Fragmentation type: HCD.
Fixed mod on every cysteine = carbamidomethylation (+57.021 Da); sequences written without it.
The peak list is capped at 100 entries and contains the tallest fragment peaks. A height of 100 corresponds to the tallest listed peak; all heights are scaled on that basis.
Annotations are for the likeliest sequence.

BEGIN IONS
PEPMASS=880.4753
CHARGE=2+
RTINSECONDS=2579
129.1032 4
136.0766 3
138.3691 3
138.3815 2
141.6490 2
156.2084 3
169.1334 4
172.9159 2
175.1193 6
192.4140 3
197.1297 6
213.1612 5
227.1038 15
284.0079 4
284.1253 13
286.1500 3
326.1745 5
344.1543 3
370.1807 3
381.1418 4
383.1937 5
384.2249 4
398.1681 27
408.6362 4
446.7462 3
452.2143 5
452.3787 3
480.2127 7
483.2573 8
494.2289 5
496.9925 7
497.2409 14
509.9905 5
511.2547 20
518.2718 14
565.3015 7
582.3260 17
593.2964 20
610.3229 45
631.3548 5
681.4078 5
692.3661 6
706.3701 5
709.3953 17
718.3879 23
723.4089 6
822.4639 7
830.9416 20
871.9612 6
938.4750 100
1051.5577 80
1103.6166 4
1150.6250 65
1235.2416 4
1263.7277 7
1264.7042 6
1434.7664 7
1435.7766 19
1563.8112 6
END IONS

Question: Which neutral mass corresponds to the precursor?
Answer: That works out to 1758.936 Da: (m/z − 1.00728) × 2.

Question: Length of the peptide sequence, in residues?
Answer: The peptide is 16 residues long.

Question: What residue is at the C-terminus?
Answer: Arginine (R)

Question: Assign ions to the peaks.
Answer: y1 175.12; y4 518.27; y5 631.35; y6 718.39; y8 938.48; y9 1051.56; y10 1150.63; y11 1263.73; y13 1434.77; y14 1563.81; y15 2+ 830.94; b2 197.13; b3 326.17; b4 383.19; b5 497.24; b6 610.32; b7 709.40; y2-NH3 286.15; b5-NH3 480.21; b6-NH3 593.30; b7-NH3 692.37; a2 169.13; a6 582.33; prec-NH3 2+ 871.96; int. IV 213.16; int. PE 227.10; int. PEG 284.13; int. GNIV 384.22; int. PEGN 398.17; int. PEGNI 511.25; Imm-Y 136.08

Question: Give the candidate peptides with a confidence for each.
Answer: VPEGNIVIGYSISQQR
Estimated probability: 99%
Other possibilities: n/a

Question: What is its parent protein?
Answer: Fibronectin type III domain-containing protein 4 (FNDC4, Q9H6D8), residues 69 to 84.

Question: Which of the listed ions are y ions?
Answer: y1, y4, y5, y6, y8, y9, y10, y11, y13, y14 and y15.